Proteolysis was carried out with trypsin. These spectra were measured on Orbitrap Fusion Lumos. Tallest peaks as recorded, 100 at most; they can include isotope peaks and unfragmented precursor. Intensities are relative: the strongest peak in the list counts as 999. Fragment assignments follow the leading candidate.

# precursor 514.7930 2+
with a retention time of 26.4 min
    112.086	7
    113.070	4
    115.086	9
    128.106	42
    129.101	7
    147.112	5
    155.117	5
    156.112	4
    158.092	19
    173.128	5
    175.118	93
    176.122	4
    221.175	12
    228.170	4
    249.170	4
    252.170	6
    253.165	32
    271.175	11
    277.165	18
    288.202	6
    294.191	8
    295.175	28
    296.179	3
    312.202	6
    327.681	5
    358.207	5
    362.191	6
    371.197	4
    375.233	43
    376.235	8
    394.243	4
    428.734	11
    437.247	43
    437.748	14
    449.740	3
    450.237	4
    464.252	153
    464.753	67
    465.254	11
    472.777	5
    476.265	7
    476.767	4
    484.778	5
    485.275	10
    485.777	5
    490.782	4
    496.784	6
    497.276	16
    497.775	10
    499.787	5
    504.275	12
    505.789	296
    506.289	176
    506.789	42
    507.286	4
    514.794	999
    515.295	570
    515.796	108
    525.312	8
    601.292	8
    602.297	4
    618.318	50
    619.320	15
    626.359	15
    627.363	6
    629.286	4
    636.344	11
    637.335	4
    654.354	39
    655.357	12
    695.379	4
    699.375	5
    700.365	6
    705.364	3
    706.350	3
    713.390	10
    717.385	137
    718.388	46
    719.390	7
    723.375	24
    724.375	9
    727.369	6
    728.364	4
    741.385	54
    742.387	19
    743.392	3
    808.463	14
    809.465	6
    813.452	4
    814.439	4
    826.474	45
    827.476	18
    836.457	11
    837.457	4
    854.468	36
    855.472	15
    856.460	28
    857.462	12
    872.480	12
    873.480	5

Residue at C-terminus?
It is arginine (R).

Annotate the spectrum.
175.118 → y1 +R
288.202 → y2 +I
375.233 → y3 +S
504.275 → y4 +E
618.318 → y5 +N
717.385 → y6 +V
437.247 → y7^2+ +R
312.202 → b2 +[Acetyl]-LR
525.312 → b4 +VN
654.354 → b5 +E
327.681 → b5^2+
741.385 → b6 +S
371.197 → b6^2+
854.468 → b7 +I
158.092 → y1-NH3
271.175 → y2-NH3
358.207 → y3-NH3
601.292 → y5-NH3
699.375 → y6-H2O
700.365 → y6-NH3
856.460 → y7-NH3
428.734 → y7-NH3^2+
294.191 → b2-H2O
295.175 → b2-NH3
394.243 → b3-NH3
636.344 → b5-H2O
723.375 → b6-H2O
362.191 → b6-H2O^2+
836.457 → b7-H2O
128.106 → a1
626.359 → a5
713.390 → a6
826.474 → a7
505.789 → precursor-H2O^2+
514.794 → precursor^2+
112.086 → imm. R-NH3
176.122 → y1 isotope
296.179 → b2-NH3 isotope
376.235 → y3 isotope
437.748 → y7^2+ isotope
506.289 → precursor-H2O^2+ isotope
506.789 → precursor-H2O^2+ 2nd isotope
507.286 → precursor-H2O^2+ 3rd isotope
515.295 → precursor^2+ isotope
515.796 → precursor^2+ 2nd isotope
602.297 → y5-NH3 isotope
619.320 → y5 isotope
627.363 → a5 isotope
655.357 → b5 isotope
718.388 → y6 isotope
719.390 → y6 2nd isotope
724.375 → b6-H2O isotope
742.387 → b6 isotope
743.392 → b6 2nd isotope
827.476 → a7 isotope
837.457 → b7-H2O isotope
855.472 → b7 isotope
857.462 → y7-NH3 isotope

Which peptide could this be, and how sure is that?
[Acetyl]-LRVNESIR (fairly high, 85%); or something unlisted (very low, 15%)

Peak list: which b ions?
b2, b4, b5, b6 and b7.